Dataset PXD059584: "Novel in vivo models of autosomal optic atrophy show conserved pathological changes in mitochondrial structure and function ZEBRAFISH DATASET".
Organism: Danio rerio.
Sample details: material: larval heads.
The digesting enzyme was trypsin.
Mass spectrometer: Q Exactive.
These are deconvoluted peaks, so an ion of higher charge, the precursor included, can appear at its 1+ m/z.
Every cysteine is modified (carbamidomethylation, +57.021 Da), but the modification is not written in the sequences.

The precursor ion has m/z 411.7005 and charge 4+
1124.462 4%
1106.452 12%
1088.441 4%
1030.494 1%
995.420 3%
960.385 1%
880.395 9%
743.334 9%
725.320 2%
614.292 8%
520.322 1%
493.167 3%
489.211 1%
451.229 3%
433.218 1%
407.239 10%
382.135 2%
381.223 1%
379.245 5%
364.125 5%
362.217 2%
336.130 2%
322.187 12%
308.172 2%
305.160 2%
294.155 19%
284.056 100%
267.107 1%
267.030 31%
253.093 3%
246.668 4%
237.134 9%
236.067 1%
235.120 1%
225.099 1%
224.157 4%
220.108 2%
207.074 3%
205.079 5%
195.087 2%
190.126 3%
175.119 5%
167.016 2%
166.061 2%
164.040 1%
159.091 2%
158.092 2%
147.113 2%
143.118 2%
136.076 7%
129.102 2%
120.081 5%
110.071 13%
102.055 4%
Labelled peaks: y1 +R at 175.119 | y2 +F at 322.187 | y3 +E at 451.229 | y4 +Y at 614.292 | y5 +E at 743.334 | y6 +H at 880.395 | y7 +D at 995.420 | y8 +E at 1124.462 | b2 +VH at 237.134 | b3 +G at 294.155 | b4 +L at 407.239 | b5 +I at 520.322 | b9 at 1030.494 | y1-NH3 at 158.092 | y2-NH3 at 305.160 | y3-H2O at 433.218 | y5-H2O at 725.320 | y7-H2O++ at 489.211 | y8-H2O at 1106.452 | a4 at 379.245 | internal-HG at 195.087 | internal-DH-CO at 225.099 | internal-DH at 253.093 | internal-HE at 267.107 | internal-HGL at 308.172 | internal-EDH-H2O at 364.125 | internal-EDH at 382.135 | immonium E at 102.055 | immonium H at 110.071 | immonium F at 120.081 | immonium Y at 136.076
Leading candidate: VHGLIEDHEYEFR - near certain
Formula: C74H106N20O23 | Monoisotopic mass: 1642.7740 Da | Bonds covered: 11 of 12 | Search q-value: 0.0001 | Source protein: Titin isoform X1 (ttn.1, A0AC58GHJ4) | Location: 18224-18236 | Protein's organism: Danio rerio